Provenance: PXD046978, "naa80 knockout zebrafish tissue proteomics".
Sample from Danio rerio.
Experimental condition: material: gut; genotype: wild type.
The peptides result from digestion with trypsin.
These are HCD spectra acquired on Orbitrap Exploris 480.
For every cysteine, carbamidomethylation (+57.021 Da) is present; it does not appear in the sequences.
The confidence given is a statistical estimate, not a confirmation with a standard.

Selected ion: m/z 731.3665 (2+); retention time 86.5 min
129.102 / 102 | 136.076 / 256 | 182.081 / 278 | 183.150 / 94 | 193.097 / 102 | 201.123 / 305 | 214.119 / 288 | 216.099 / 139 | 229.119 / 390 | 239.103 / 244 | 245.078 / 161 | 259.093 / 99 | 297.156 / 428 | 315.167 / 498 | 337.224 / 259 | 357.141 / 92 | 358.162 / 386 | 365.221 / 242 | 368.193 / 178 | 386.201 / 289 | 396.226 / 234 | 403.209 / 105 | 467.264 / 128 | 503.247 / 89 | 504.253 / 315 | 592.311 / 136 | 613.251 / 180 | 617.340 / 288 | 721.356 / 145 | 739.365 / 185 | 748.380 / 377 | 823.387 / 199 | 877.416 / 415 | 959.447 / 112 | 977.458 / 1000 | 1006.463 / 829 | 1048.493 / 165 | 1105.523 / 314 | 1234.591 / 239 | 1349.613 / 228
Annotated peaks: y10+ at 977.458, b3+ at 315.167, b3-H2O+ at 297.156, b2+ at 214.119, y1+ at 182.081, imm(Y) at 136.076, y2+ at 239.103, PGPI internal at 365.221, b4-H2O+ at 396.226, y8+ at 823.387, y6+ at 613.251, y11+ at 1048.493, b5-H2O+ at 467.264, y10-H2O+ at 959.447
Proposed peptide: VNTVAPGPISGTEGY
Confidence in the match: confident
Elemental formula: C64H100N16O23; Monoisotopic mass: 1460.7147 Da; Error: +2.5 ppm; Share of listed intensity explained: 40%; Bonds covered: 8 of 14; Protein match: Peroxisomal 2,4-dienoyl-CoA reductase [(3E)-enoyl-CoA-producing] (decr2, Q6NV34); Neutral mass: 1460.718 Da; Order taken from the database: V1-N2, P6-G7, P8-I9, S10-E13